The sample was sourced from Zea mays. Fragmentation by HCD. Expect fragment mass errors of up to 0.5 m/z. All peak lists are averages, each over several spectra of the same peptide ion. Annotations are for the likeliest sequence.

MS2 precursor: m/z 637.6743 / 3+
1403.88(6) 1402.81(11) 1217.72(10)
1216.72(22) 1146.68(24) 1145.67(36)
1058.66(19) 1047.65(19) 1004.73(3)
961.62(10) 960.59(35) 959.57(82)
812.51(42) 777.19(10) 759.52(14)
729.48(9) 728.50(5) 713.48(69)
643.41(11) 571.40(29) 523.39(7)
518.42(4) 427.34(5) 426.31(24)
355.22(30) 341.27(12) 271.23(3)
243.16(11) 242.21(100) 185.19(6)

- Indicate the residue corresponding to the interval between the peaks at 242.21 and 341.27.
  The separation is 99.06, consistent with valine (V) at residue mass 99.07.

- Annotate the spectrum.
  {"y5": 571.40, "y7 +AA": 713.48, "y8 +V": 812.51, "y9 +F": 959.57, "y10 +V": 1058.66, "y11 +S": 1145.67, "y12 +A": 1216.72, "y14 +GE": 1402.81, "b3 +LGA": 242.21, "b4 +V": 341.27, "y15-H2O^2": 728.50, "y16-H2O^2": 777.19, "y16-H2O^3": 518.42, "y9 isotope": 960.59, "y11 isotope": 1146.68, "y12 isotope": 1217.72, "y14 isotope": 1403.88}

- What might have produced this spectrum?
  LGAVPAGEASVFVAASATHR, firm

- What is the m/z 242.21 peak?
  At m/z 242.21: b3, corresponding to the first 3 residues (LGA), charge 1+.

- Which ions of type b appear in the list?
  b3 and b4.

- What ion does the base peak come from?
  The peak at m/z 242.21 is b3: the first 3 residues (LGA), charge 1+.